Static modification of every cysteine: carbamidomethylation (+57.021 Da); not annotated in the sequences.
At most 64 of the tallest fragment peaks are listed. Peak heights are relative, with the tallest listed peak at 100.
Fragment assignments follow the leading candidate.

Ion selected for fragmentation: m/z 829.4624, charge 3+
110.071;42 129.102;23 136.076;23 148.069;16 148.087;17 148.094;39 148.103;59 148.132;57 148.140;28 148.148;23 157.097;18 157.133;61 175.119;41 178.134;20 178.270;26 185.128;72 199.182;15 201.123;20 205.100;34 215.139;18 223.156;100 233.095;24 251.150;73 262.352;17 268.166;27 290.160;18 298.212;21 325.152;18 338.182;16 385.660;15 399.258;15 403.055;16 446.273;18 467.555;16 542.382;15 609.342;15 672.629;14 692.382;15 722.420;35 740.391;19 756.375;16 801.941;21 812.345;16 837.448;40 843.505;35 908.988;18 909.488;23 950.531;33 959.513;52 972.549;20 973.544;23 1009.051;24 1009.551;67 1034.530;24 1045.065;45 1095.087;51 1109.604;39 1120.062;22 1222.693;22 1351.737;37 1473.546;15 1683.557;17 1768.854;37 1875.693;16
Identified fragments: 175.119 (y1), 843.505 (y8), 972.549 (y9), 1109.604 (y10), 1222.693 (y11), 1351.737 (y12), 908.988 (y16^2), 959.513 (y17^2), 1009.051 (y18^2), 1095.087 (y20^2), 185.128 (b2), 298.212 (b3), 399.258 (b4), 157.133 (a2), 110.071 (imm. H), 909.488 (y16^2 13C), 973.544 (y9 13C)
Best hit: ALLTAVTSQHIEIHEGTVLQAVR
Confidence: 99%
Mods: none
Molecular formula: C109H184N32O34
Calculated mass: 2485.3653 Da
Share of listed intensity explained: 32%
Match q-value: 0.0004
Protein match: Brefeldin A-inhibited guanine nucleotide-exchange protein 1 (ARFGEF1, Q9Y6D6)
Position in protein: 154-176
Taxon: Homo sapiens
Measured neutral mass: 2485.365 Da
Residues the ladder does not order: A1-L2, S8-I11, G16-V22

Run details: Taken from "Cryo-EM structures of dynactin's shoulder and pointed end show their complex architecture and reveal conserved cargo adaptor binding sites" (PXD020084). In terms of species, the sample is from Homo sapiens. Purified dynactin crosslinked with BS3, acetone precipitated, reduced, alkylated, Lys-C/trypsin digested; crosslinks enriched by SCX or peptide SEC fractionation; nanoLC on 50 cm EASY-Spray column, Orbitrap Fusion Lumos data-dependent acquisition. Sample details: run type: fraction series; material: purified dynactin complex from brain; treatment: BS3 crosslinking; dose: 1.5 mM BS3; time: 2 hours crosslinking at 4 °C; extract: peptide size exclusion crosslink enrichment; fraction: SEC fraction 10. Proteolytic enzyme: trypsin. Instrument for these spectra: Orbitrap Fusion Lumos.